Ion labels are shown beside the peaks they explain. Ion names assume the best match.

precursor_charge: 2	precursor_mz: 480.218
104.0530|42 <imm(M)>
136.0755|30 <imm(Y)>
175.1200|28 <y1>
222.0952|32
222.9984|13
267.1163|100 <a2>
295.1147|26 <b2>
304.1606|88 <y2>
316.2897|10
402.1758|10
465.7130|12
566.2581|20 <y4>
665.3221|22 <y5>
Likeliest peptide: MYVFDER - secure
Elemental formula: C43H62N10O13S; Bond coverage: 4 of 6; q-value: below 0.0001; Source protein: tRNA uridine(34) hydroxylase (trhO, Q04MY5); Species: Streptococcus pneumoniae; Residues whose order the peaks leave open: M1-Y2, F4-D5

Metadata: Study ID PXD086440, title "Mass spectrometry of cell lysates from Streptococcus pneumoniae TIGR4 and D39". Species listed for the study: Streptococcus pneumoniae TIGR4 and Streptococcus pneumoniae D39. Proteins were digested with trypsin. Data were collected on Q Exactive HF.